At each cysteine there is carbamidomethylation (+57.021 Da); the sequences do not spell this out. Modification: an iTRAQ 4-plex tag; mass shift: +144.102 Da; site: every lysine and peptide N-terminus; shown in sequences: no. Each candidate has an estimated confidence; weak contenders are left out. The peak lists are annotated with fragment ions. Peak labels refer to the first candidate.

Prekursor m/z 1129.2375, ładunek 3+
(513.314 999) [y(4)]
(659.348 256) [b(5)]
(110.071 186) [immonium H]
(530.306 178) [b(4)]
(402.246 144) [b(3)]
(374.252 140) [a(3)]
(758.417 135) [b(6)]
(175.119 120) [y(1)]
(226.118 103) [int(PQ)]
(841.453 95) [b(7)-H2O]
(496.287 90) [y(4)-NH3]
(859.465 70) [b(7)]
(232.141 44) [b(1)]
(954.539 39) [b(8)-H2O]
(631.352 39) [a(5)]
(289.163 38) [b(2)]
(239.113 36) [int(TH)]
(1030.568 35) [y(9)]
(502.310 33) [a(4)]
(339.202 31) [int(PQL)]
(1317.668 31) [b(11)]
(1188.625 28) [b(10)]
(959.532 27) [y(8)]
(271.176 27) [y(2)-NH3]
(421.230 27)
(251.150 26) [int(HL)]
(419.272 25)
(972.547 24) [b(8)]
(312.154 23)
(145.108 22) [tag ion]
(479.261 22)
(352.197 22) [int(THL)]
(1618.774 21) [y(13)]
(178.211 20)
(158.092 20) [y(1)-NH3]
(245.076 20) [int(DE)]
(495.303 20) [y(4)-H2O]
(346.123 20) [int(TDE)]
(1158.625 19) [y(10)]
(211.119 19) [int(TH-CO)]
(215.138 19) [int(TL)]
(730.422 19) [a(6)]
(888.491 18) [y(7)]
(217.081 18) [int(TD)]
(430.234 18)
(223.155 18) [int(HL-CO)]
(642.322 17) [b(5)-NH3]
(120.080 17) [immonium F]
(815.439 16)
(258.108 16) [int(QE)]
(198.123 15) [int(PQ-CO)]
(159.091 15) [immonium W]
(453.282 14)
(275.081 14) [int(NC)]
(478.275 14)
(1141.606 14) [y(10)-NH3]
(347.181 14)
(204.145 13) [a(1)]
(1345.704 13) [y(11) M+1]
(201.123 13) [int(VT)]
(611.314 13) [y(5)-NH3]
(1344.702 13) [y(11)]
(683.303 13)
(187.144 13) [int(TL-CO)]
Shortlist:
* SGLQEVTLTDEVTHLNCWQAAFLDPQLR: confident, 99%
Molecular formula: C146[13C]3H233N40[15N]O47S
Monoisotopic mass: 3384.6894 Da
Precursor mass error: +0.4 ppm
Explained intensity: 94%
Cleavages seen: 18 of 27
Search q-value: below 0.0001
Protein: Cilia- and flagella-associated protein 161 (Cfap161, Q6P8Y0)
Location: 179-206
Observed mass: 3384.691 Da
Stretches of unproven order: T9-D10, V12-L15, N16-C17, F22-D24, P25-L27

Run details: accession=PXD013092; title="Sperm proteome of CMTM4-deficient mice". Sample organism: Mus musculus. Conditions of this sample: material: sperm; itraq mix: Cmtm4 knockout and wild type. Digestion: trypsin. Run on Q Exactive.